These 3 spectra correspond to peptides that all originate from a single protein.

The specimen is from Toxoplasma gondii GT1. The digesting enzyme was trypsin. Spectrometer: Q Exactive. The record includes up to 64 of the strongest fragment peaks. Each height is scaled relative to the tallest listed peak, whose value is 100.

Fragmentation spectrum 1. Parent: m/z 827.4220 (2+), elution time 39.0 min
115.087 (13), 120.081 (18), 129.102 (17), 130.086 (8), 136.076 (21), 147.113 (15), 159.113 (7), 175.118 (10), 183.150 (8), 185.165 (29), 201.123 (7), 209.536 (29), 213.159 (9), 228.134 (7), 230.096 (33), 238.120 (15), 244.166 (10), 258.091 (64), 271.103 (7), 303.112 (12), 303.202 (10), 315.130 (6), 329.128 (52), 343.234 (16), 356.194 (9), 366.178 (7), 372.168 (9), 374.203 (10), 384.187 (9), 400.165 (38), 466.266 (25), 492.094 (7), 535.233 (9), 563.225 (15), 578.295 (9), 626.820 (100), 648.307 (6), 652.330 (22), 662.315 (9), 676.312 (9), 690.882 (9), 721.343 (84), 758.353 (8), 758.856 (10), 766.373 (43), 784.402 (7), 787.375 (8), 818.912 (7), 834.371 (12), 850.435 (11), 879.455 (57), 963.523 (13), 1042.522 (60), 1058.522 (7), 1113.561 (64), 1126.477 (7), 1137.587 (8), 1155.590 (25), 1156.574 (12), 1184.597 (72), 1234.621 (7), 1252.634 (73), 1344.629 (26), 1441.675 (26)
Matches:
  VLPC[Carbamidomethyl]AAYLNGEYGVK (prob. 99%)
Peak assignments:
- y1-H2O, 129.10
- y1-NH3, 130.09
- immonium Y, 136.08
- y1, 147.11
- a2, 185.17
- b2, 213.16
- LN internal, 228.13
- PC[Carbamidomethyl]-CO internal, 230.10
- PC[Carbamidomethyl] internal, 258.09
- C[Carbamidomethyl]AA internal, 303.11
- y3, 303.20
- PC[Carbamidomethyl]A internal, 329.13
- PC[Carbamidomethyl]AA internal, 400.17
- y4, 466.27
- PC[Carbamidomethyl]AAY internal, 563.23
- y6, 652.33
- PC[Carbamidomethyl]AAYL internal, 676.31
- y13 2+, 721.34
- y7, 766.37
- prec-NH3 2+, 818.91
- y8, 879.46
- y9, 1042.52
- y10, 1113.56
- y11, 1184.60
- y12, 1344.63
- y13, 1441.68

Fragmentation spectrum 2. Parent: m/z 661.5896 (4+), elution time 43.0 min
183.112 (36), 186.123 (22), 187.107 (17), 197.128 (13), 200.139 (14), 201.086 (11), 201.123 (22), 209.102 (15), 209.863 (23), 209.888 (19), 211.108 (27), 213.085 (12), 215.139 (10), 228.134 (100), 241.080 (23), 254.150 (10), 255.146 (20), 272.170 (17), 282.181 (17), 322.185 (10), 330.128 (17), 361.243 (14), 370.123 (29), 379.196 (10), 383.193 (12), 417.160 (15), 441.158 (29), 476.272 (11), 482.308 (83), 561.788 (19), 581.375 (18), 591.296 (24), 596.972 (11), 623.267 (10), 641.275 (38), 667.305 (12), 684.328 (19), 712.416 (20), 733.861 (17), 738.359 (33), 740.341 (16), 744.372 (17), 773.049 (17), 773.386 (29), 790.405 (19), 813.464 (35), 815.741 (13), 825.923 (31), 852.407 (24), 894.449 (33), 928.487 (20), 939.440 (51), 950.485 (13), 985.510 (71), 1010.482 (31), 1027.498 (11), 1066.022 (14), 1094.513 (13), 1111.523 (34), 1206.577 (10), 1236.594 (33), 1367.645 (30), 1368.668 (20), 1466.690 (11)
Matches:
  LNVSVDDIHALVMGGHGDTMVPLPR (prob. 99%)
Peak assignments:
- VS internal, 187.11
- VP internal, 197.13
- a2, 200.14
- HA internal, 209.10
- b2-NH3, 211.11
- b2, 228.13
- y2-NH3, 255.15
- y2, 272.17
- IHA internal, 322.19
- VDD internal, 330.13
- SVDD internal, 417.16
- y4, 482.31
- y10 2+, 561.79
- y5, 581.38
- y13 2+, 684.33
- y6, 712.42
- y14 2+, 733.86
- y22 3+, 773.05
- y22 3+ isotope, 773.39
- y15 2+, 790.41
- y7, 813.46
- y16 2+, 825.92
- y17 2+, 894.45
- y8, 928.49
- y9, 985.51
- y20 2+, 1066.02
- y13, 1367.65

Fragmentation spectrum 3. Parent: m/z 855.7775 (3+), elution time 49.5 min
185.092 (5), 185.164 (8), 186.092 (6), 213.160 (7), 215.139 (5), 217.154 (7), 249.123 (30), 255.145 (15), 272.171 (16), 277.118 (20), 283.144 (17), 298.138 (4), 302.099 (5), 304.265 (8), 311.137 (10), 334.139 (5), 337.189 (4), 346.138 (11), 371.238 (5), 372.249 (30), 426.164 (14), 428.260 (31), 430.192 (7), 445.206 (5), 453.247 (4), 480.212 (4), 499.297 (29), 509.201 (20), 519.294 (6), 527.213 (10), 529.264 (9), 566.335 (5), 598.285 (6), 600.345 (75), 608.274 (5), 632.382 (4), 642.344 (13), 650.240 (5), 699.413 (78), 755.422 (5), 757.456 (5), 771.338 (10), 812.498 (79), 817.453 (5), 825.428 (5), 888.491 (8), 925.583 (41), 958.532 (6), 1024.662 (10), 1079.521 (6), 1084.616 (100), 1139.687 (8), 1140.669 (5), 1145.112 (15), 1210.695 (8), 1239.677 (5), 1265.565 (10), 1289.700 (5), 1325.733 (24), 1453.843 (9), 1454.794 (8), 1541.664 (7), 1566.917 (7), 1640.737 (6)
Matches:
  FEGSNDYSVLKDADVIIVTAGVPR (prob. 99%)
Peak assignments:
- VL-CO internal, 185.16
- VL internal, 213.16
- a2, 249.12
- y2-NH3, 255.15
- y2, 272.17
- b2, 277.12
- DAD internal, 302.10
- b3, 334.14
- y3, 371.24
- y4, 428.26
- KDAD internal, 430.19
- y5, 499.30
- y6, 600.35
- b6, 650.24
- y7, 699.41
- b14 2+, 771.34
- y8, 812.50
- y9, 925.58
- y18 2+, 958.53
- y11, 1139.69
- y22 2+, 1145.11
- y13, 1325.73
- y14, 1453.84
- b14, 1541.66
- y15, 1566.92
- b15, 1640.74

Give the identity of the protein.
L-lactate dehydrogenase (TGGT1_318430, S7UKG5).

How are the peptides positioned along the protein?
FEGSNDYSVLKDADVIIVTAGVPR (255-278), LNVSVDDIHALVMGGHGDTMVPLPR (356-380), VLPCAAYLNGEYGVK (448-462).

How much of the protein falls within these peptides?
64 of 511 amino acid residues (13%).